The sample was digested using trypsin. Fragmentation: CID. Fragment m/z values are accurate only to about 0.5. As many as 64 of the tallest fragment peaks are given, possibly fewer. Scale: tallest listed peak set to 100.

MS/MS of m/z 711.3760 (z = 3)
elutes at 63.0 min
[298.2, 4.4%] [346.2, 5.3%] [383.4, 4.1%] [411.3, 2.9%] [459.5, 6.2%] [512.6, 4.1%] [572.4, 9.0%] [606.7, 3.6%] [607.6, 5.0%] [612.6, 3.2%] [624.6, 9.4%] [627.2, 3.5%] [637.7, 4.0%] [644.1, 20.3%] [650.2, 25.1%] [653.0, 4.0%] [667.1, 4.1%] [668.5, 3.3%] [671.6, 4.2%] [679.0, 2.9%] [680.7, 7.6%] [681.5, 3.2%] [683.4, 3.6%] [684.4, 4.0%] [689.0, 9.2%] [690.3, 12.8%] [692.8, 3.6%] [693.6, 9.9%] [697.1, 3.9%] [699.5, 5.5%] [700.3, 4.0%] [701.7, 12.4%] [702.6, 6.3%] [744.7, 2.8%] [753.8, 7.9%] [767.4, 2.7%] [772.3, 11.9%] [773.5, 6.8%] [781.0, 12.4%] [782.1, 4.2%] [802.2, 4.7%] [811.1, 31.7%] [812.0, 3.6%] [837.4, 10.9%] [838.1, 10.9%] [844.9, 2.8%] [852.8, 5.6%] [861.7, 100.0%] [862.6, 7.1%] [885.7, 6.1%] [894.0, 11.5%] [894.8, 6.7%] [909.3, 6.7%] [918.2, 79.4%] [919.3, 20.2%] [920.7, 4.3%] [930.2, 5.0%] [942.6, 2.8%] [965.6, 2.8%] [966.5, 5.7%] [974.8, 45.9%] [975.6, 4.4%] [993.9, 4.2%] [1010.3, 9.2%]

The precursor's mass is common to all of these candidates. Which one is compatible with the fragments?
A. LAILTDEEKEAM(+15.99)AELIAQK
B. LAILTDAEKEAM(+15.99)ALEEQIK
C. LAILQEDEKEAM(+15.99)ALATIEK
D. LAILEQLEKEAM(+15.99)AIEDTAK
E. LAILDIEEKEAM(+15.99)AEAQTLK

The answer is A. b and y ions with a match: 25 for A, 12 for B, 8 for C, 12 for D and 8 for E.

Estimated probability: 99%
Peaks accounted for: 861.7 is y15^2+, 918.2 is y16^2+, 974.8 is y17^2+, 811.1 is y14^2+, 650.2 is y17^3+, 781.0 is b14^2+, 772.3 is y7, 894.0 is b16^2+, 837.4 is b15^2+, 624.6 is y11^2+, 1010.3 is y18^2+, 689.0 is y12^2+, 572.4 is y5, 773.5 is y7 isotope, 346.2 is y3, 298.2 is b3, 683.4 is y6-H2O, 627.2 is b6, 411.3 is b4